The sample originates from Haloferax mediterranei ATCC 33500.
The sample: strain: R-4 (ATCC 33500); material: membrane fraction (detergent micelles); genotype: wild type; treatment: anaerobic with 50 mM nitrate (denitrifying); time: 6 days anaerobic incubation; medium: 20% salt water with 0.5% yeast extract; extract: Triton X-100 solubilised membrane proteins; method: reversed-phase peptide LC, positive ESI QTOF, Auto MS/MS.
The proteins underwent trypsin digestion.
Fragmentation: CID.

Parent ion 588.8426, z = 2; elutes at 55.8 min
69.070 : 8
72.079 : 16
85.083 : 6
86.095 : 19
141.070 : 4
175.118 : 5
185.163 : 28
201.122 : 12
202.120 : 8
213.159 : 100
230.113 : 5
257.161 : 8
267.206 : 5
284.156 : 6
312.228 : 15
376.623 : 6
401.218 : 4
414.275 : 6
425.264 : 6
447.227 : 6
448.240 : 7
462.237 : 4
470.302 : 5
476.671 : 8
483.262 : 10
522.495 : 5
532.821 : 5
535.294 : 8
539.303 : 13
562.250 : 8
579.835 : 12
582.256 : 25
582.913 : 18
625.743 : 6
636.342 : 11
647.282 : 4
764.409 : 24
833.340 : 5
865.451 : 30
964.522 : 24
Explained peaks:
V immonium 72.079
L/I immonium 86.095
y1 175.118
a2 185.163
VT internal 201.122
b2 213.159
TGA internal 230.113
b3 312.228
b5 470.302
y5 535.294
y11(2+) 539.303
p-H2O(2+) 579.835
y6 636.342
y8 764.409
y9 865.451
y10 964.522
Call: VLVTGATGFVGR
Posterior probability: 99%
Modified residues: none | Intensity explained: 65% | Bond coverage: 8 of 11 | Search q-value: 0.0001 | Protein match: NAD-dependent epimerase/dehydratase family protein (nolA_2, I3R0T6) | Location: 3-14